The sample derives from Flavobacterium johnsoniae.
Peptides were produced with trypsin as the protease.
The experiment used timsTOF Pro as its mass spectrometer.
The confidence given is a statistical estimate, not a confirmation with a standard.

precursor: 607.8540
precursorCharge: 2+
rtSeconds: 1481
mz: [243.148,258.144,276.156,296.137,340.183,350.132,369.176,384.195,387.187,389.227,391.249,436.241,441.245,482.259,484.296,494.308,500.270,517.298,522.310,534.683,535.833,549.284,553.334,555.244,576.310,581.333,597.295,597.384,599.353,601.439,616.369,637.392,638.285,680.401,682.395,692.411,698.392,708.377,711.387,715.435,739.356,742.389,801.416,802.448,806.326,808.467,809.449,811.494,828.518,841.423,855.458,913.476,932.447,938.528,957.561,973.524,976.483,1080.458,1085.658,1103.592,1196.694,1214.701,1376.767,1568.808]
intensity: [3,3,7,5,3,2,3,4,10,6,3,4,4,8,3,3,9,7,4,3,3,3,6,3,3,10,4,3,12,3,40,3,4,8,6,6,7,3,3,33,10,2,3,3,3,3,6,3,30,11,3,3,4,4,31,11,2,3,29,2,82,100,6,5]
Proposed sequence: EKELVVQIEK
Estimated probability: 99%
Lower-ranked matches: none close
Chemical formula: C54H95N13O18
Precursor mass error: +1.4 ppm
Protein match: Nucleotidyl transferase (Fjoh_0347, A5FN42)
Position in protein: 66-75
Precursor neutral mass: 1213.693 Da
Ions assigned:
  1214.701 prec
  616.369 y5
  715.435 y6
  957.561 y8
  828.518 y7
  1085.658 y9
  387.187 b3
  581.333 b5-18
  500.270 b4
  680.401 b6-18
  482.259 b4-18
  517.298 y4
  276.156 y2
  369.176 b3-18
  258.144 b2
  811.494 y7-17